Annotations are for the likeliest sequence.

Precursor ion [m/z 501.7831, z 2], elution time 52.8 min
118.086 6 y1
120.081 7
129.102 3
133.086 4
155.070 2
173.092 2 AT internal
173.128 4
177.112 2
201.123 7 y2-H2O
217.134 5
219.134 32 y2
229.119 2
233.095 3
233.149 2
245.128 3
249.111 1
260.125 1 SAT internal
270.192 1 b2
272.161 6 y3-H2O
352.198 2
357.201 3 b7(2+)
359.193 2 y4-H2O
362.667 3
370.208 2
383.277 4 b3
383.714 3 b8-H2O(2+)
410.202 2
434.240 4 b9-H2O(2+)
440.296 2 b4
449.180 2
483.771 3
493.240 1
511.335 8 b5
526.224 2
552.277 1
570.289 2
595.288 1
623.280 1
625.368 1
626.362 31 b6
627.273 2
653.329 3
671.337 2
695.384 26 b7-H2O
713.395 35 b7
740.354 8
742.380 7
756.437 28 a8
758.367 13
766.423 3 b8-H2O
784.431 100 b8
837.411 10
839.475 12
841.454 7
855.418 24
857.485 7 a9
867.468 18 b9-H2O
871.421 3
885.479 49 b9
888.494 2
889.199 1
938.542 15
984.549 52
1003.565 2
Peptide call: RLLGADSATV (99%)
Mods: none
Formula: C42H75N13O15
Error: +1.1 ppm
Matched intensity: 63%
Cleavages seen: 8 of 9
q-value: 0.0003
Source protein: Palladin (PALLD, Q8WX93)
Position in protein: 935-944
Order not shown by the fragments: R1-L2
Another precursor seems to contribute: FPSTAEHTL, 2+, precursor 501.75. Ions: y2 233.15, b2 245.13, y3 370.21, y5 570.29, y6 671.34, y7 758.37, y8 855.42

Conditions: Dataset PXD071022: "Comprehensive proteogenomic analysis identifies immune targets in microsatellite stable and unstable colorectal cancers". The sample was obtained from Homo sapiens. Experimental condition: material: primary tumor tissue (rectum); clinical group: rectum adenocarcinoma; extract: HLA class I peptides (W6/32 immunoprecipitation). No protease was used to prepare these peptides. Acquisition instrument: Orbitrap Ascend.